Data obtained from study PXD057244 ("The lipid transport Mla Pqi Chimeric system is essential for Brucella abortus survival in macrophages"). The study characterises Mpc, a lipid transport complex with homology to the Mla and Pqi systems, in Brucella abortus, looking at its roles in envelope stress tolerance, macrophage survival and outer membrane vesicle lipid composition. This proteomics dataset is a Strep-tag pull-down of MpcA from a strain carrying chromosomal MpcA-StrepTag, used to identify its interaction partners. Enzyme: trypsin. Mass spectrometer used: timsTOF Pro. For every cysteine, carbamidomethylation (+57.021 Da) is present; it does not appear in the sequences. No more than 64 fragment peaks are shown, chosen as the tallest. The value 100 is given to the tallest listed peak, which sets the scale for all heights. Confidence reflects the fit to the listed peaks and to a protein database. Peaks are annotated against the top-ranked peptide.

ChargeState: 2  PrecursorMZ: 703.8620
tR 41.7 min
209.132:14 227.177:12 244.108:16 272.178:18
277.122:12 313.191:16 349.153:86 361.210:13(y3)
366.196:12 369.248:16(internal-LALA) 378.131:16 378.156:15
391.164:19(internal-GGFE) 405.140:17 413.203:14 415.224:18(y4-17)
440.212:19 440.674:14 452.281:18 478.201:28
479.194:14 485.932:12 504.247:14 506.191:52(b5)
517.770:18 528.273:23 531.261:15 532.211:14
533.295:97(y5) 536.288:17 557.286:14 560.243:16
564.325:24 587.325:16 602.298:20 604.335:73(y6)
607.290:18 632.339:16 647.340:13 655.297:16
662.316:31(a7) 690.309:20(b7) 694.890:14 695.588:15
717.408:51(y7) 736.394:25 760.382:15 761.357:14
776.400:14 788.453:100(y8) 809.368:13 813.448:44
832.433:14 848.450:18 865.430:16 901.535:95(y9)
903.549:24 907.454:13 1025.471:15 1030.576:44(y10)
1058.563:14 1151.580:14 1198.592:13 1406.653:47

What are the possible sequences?
1. DGGFELALATADVK, confident, 99%